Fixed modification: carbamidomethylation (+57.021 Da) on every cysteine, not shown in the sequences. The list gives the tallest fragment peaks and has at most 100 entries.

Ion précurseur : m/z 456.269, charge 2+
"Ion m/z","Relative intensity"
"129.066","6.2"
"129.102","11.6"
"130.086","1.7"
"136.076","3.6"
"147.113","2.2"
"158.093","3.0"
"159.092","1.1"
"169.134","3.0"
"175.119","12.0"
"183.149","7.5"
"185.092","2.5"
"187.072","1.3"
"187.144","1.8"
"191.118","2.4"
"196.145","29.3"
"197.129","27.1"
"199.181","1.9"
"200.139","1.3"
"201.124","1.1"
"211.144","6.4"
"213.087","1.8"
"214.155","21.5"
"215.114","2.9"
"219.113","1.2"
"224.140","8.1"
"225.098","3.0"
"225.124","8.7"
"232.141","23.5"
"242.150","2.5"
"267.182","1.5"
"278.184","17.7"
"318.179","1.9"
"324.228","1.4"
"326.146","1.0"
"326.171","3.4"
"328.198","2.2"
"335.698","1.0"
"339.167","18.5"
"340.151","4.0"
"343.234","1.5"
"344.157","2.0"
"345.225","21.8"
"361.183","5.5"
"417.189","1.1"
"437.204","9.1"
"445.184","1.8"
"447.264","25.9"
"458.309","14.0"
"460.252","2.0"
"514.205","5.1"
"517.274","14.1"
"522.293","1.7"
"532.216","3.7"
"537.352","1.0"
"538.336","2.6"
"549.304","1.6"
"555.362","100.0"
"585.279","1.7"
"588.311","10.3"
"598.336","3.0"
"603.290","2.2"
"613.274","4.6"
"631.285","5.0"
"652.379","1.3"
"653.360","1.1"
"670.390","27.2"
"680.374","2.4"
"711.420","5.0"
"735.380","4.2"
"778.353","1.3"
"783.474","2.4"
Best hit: QIDPLIGR (almost certain)
Elemental formula: C40H70N12O12; Theoretical neutral mass: 910.5236 Da; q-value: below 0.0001; Observed mass: 910.523 Da; Residues whose order the peaks leave open: none
Fragment matches: 555.362 = y5; 670.390 = y6; 447.264 = precursor-H2O++; 232.141 = y2; 345.225 = y3; 214.155 = a2; 339.167 = b3-H2O; 278.184 = y5++; 458.309 = y4; 175.119 = y1; 437.204 = b4-NH3; 225.124 = b2-NH3; 224.140 = b2-H2O; 183.149 = internal-PL-CO; 211.144 = internal-PL; 340.151 = b3-NH3; 326.171 = internal-IDP; 158.093 = y1-NH3; 215.114 = y2-NH3; 538.336 = y5-NH3; 185.092 = internal-DP-CO; 242.150 = b2; 783.474 = y7; 328.198 = y3-NH3; 213.087 = internal-DP; 549.304 = b5-H2O; 324.228 = internal-PLI; 652.379 = y6-H2O; 653.360 = y6-NH3; 335.698 = y6++

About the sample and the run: The study covers Sulfurospirillum multivorans and Sulfurospirillum cavolei NBRC 109482. Conditions of this sample: material: cells; extract: crude extract, short SDS gel cleanup. Protease for the digest: trypsin. Spectra were recorded on Orbitrap Fusion using HCD fragmentation.